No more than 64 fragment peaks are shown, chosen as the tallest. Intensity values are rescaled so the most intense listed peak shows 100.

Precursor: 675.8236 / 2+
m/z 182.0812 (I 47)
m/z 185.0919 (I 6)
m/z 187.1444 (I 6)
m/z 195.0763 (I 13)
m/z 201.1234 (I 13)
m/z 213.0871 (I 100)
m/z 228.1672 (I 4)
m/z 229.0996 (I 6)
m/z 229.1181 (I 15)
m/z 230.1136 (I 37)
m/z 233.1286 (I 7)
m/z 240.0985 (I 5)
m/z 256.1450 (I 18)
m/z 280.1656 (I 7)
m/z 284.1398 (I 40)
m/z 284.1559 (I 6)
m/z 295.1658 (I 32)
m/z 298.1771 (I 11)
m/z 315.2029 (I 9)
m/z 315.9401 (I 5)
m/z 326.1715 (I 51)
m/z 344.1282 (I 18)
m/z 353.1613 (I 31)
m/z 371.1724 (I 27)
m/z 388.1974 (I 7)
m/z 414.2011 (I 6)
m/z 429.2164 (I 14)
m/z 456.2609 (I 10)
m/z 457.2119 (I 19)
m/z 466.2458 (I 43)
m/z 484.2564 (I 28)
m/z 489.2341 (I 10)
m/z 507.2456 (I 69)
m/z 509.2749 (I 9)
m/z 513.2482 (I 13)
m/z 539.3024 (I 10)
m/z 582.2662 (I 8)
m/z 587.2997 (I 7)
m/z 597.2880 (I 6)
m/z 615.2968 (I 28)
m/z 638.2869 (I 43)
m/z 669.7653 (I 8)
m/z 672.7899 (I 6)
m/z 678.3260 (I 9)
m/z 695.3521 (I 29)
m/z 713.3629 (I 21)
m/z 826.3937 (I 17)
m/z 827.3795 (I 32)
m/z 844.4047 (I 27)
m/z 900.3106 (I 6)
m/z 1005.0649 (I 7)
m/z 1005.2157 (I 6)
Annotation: 213.0871 b2-NH3; 507.2456 y4; 326.1715 int. PDL; 182.0812 y1; 638.2869 y5; 284.1398 int. PW; 230.1136 b2; 295.1658 y2; 827.3795 b7-NH3; 353.1613 int. PWS-H2O; 695.3521 b6-H2O; 615.2968 int. PWSIM; 484.2564 int. PWSI; 844.4047 b7; 371.1724 int. PWS; 713.3629 b6; 457.2119 int. IMPD; 344.1282 int. MPD; 256.1450 int. PW-CO; 826.3937 b7-H2O; 229.1181 int. DL; 429.2164 int. SIMP; 201.1234 int. SI; 513.2482 b4; 489.2341 y4-H2O; 582.2662 b5-H2O; 229.0996 int. MP
Plausible peptides: {"TQPWSIMPDLY": "firm, 99%"}
Molecular formula: C63H91N13O18S
Calculated monoisotopic mass: 1349.6326 Da
Bond coverage: 6 of 10
Termini: one end was not made by the enzyme
Stretches of unproven order: T1-Q2, P3-W4, S5-I6, P8-D9

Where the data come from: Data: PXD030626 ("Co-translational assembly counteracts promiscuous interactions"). The analysed material came from Saccharomyces cerevisiae. The sample was digested using trypsin. The data come from Orbitrap Fusion Lumos. Peaks come from MaxQuant's processed lists, in which most multiply charged fragments are given as 1+.